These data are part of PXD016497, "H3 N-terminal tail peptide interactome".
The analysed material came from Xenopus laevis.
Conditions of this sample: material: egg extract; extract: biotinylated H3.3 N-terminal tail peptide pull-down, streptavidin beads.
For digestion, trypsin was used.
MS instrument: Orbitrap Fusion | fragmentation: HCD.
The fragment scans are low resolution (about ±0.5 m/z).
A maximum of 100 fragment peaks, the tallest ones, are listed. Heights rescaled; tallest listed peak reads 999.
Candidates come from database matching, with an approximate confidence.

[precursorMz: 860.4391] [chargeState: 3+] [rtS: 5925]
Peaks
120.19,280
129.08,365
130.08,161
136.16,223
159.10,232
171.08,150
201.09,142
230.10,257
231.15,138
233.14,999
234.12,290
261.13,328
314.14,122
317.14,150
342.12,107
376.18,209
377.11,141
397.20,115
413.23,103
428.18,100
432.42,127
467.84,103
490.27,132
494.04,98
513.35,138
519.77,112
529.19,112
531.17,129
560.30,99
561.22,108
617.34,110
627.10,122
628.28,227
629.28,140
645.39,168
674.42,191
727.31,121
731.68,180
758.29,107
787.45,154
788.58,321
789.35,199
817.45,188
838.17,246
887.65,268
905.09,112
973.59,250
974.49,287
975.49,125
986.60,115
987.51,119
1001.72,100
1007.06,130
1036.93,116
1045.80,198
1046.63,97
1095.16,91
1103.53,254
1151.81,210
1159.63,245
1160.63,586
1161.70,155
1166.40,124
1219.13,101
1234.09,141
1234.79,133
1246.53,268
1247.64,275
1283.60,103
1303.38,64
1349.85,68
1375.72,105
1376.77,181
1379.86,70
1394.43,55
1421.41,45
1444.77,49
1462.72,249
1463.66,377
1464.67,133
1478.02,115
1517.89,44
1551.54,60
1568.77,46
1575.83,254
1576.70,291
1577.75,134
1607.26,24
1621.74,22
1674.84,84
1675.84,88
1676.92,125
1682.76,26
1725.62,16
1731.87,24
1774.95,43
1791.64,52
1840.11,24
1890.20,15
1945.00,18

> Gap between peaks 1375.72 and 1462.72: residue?
gap=87.00; residue=serine (S); residue mass=87.03

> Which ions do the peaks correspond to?
376.18 (y3+); 560.30 (y5+); 674.42 (y6+); 787.45 (y7+); 973.59 (y9+); 1159.63 (y10+); 1246.53 (y11+); 1375.72 (y12+); 1462.72 (y13+); 1575.83 (y14+); 788.58 (y14++); 1674.84 (y15+); 838.17 (y15++); 887.65 (y16++); 1103.53 (y20++); 1234.09 (y22++); 261.13 (b2+); 490.27 (b4+); 129.08 (y1-H2O+); 1444.77 (y13-H2O+); 987.51 (b9-NH3+); 233.14 (a2+); 1045.80 (y19++ or b19++); 120.19 (imm. F); 159.10 (imm. W); 1576.70 (y14+ iso1); 1675.84 (y15+ iso1)

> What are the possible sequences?
LFNDSNDVVLSESWDALNAITKK
Probability correct: 0.99
Competing matches: none

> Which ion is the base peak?
The identity of the m/z 233.14 peak is a2+: the first 2 residues (LF), charge 1+, minus CO.

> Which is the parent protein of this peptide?
EIF-2-alpha kinase activator GCN1-like (gcn1.S, A0A8J0UA78), residues 2197 to 2219 (shared; other genes: 1).